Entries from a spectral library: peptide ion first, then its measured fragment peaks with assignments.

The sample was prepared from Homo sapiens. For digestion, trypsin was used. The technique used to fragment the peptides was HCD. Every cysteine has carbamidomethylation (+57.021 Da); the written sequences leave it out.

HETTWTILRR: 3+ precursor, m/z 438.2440
    110.07;824 "imm(H)"
    120.08;87
    129.10;39
    130.07;130
    136.08;123
    138.07;28
    143.12;75
    156.08;22
    159.09;120 "imm(W)"
    159.11;28
    175.12;277 "y1"
    187.14;490 "internal TI-CO"
    199.18;26
    201.12;20
    207.11;31
    211.14;24
    215.14;101 "internal TI"
    239.11;153 "a2"
    249.10;89 "b2-H2O"
    267.11;303 "b2"
    284.01;22
    287.15;23
    288.20;71
    324.20;102
    327.89;30
    361.24;23
    373.22;31
    378.67;26 "b6++"
    398.16;22
    415.72;29
    423.90;71
    426.24;102
    427.28;37 "y3-NH3"
    428.75;35
    432.24;189 "parent-H2O+++"
    436.23;36
    444.30;32 "y3"
    455.90;27
    456.23;41
    469.20;41 "b4"
    476.28;26
    483.24;20
    491.33;64
    501.80;25
    506.26;28
    511.93;226
    513.78;57
    523.81;655 "y8++"
    533.29;25
    540.36;38 "y4-NH3"
    566.32;29
    569.80;66 "b9++"
    573.29;100
    578.81;34
    579.32;81 "y9-H2O++"
    588.33;999 "y9++"
    591.31;79
    615.31;72
    632.38;25
    647.39;34
    756.34;28 "b6"
    830.42;36
    1006.31;21
    1265.75;24
Estimated confidence: 99%

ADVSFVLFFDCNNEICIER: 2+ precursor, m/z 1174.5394
    175.12;204 "y1"
    204.13;73
    213.09;85
    226.12;77
    256.16;84
    261.16;84 "internal LF"
    270.11;89
    304.16;76 "y2"
    325.19;74
    334.17;158 "internal VSF"
    355.16;123 "b4-H2O"
    357.18;80 "internal NEI"
    403.16;81
    439.25;81
    502.23;291 "b5-H2O"
    520.24;244 "b5"
    560.61;260
    577.27;232 "y4"
    589.37;274
    619.31;179 "b6"
    690.35;83 "y5"
    696.33;76
    701.34;73
    704.40;149 "a7"
    732.39;191 "b7"
    819.41;75 "y6"
    902.48;76
    933.44;160 "y7"
    1008.49;87
    1013.50;75
    1047.49;147 "y8"
    1048.50;166 "y8 isotope"
    1052.54;78
    1087.57;170
    1100.53;76
    1111.55;76
    1123.57;78
    1130.64;599
    1156.62;999
    1207.52;422 "y9"
    1211.59;81
    1229.59;185
    1311.63;86
    1320.69;82
    1322.54;512 "y10"
    1324.58;76
    1328.64;151
    1342.67;201
    1343.66;207
    1399.70;153
    1400.67;183
    1412.68;77
    1469.61;754 "y11"
    1472.68;165
    1493.75;155
    1496.78;166
    1546.78;79
    1570.82;297
    1571.86;285
    1572.83;163
    1616.68;941 "y12"
    1729.77;626 "y13"
    1828.85;177 "y14"
    1862.88;86
Estimated confidence: 99%

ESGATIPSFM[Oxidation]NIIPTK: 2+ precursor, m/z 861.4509
    147.11;22 "y1"
    181.06;22
    212.10;55 "internal GAT-H2O"
    215.14;20 "internal TI"
    230.12;26 "internal GAT"
    243.14;31
    248.16;29 "y2"
    256.10;29 "b3-H2O"
    274.10;31 "b3"
    281.13;26
    297.19;19
    299.14;162
    317.15;51 "internal SGAT"
    325.19;21
    327.13;65 "b4-H2O"
    345.15;41
    345.22;328 "y3"
    382.18;20
    392.16;32
    394.21;22
    400.19;26
    410.17;277
    412.22;70
    413.21;52
    418.20;19 "a5"
    428.18;346 "b5-H2O"
    430.23;20
    446.19;85 "b5"
    452.22;43
    458.30;61 "y4"
    470.23;39
    479.20;29 "internal PSFM[Oxidation]"
    488.25;21 "internal M[Oxidation]NII"
    495.26;50
    496.24;74
    497.24;21
    513.27;93
    514.26;38
    523.25;107
    531.28;52 "a6"
    541.27;264 "b6-H2O"
    559.28;67 "b6"
    576.22;25
    582.31;147 "y10++"
    593.24;39 "internal PSFM[Oxidation]N"
    639.36;19
    642.33;37
    678.33;41
    689.30;46
    706.33;154 "internal PSFM[Oxidation]NI"
    738.39;19
    755.41;59
    791.42;46
    802.39;63
    819.41;239
    1066.57;29 "y9"
    1099.62;374 "y10-CH4SO"
    1145.61;19 "y10-H2O"
    1163.62;999 "y10"
    1212.71;20 "y11-CH4SO"
    1276.71;51 "y11"
    1313.76;18 "y12-CH4SO"
    1377.75;55 "y12"
    1378.73;27
Estimated confidence: 99%

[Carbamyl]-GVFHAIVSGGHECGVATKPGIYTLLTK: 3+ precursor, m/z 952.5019
    120.08;243 "imm(F)"
    129.10;314 "y1-H2O"
    147.11;188 "y1"
    172.11;135 "a2"
    181.11;98 "internal HA-CO"
    200.10;315 "b2"
    209.10;200 "internal HA"
    230.15;235 "y2-H2O"
    248.16;336 "y2"
    257.14;175 "internal FH-CO"
    268.17;208 "internal PGI"
    285.14;185 "internal FH"
    322.19;157 "internal HAI"
    347.17;95 "b3"
    356.17;138 "internal FHA"
    361.24;216 "y3"
    431.23;103 "internal PGIY"
    456.23;204 "a4"
    474.33;136 "y4"
    484.23;654 "b4"
    512.26;162
    514.27;192
    538.24;96
    539.28;100
    553.25;134
    553.28;127 "b11++"
    555.27;969 "b5"
    575.38;147 "y5"
    627.35;160
    645.36;152 "internal PGIYTL"
    668.35;421 "b6"
    697.82;121 "b13++"
    704.83;108
    726.33;157 "b14++"
    726.83;178 "b14++ isotope"
    738.44;174 "y6"
    751.37;95
    758.44;128
    761.87;163
    767.42;265 "b7"
    775.86;170 "b15++"
    784.31;116
    789.06;105
    811.38;132 "b16++"
    911.40;124
    938.50;109
    968.50;137 "b10"
    987.59;128 "y9-H2O"
    1005.60;999 "y9"
    1045.04;124 "y20++"
    1045.55;206 "y20++ isotope"
    1067.50;120
    1094.58;191 "y21++"
    1133.69;207 "y10"
    1142.62;94
    1151.11;204 "y22++"
    1183.56;115
    1186.64;178 "y23++"
    1187.14;302 "y23++ isotope"
    1234.74;178 "y11"
    1305.78;310 "y12"
    1367.68;99
    1461.87;103 "y14"
    1621.90;102 "y15"
Estimated confidence: 99%